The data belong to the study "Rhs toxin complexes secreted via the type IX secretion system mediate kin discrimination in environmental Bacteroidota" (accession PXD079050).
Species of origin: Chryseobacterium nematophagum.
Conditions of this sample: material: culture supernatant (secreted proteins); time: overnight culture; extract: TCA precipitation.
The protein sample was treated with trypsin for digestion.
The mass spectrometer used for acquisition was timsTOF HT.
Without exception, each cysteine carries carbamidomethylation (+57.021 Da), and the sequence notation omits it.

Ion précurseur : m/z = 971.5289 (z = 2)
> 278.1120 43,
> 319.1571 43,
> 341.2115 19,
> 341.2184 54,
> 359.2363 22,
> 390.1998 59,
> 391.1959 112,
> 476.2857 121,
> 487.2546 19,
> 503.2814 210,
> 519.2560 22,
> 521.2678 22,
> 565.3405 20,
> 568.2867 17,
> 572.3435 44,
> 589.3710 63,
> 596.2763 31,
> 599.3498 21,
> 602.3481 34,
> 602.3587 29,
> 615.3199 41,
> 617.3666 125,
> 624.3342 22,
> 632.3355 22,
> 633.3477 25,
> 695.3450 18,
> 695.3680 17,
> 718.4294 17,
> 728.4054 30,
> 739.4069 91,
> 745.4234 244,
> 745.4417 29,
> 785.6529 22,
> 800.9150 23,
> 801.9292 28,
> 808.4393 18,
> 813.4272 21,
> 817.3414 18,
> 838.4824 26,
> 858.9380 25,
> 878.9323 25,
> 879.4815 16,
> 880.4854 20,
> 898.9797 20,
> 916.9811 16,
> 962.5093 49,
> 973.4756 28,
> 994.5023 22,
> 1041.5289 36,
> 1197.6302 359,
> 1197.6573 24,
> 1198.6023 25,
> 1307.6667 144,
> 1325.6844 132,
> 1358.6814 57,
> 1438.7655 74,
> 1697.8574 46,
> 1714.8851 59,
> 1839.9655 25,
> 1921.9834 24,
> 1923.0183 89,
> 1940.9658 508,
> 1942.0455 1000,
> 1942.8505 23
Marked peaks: 319.1571 y_3+ | 390.1998 y_4+ | 503.2814 y_5+ | 602.3481 y_6+ | 739.4069 y_7+ | 838.4824 y_8+ | 1197.6302 y_11+ | 1325.6844 y_12+ | 1438.7655 y_13+ | 341.2184 b_3+ | 617.3666 b_5+ | 745.4234 b_6+ | 1307.6667 y_12-H2O+ | 1697.8574 y_15-H2O+ | 487.2546 b_4-NH3+ | 599.3498 b_5-H2O+ | 728.4054 b_6-NH3+ | 589.3710 a_5+ | 962.5093 parent-H2O++ | 1942.0455 parent+ | 391.1959 LNY internal | 519.2560 NYIQ internal
Matches: {"LLNYIQPDFVHVLAN(deam)GK": "low"}
Neutral mass: 1941.043 Da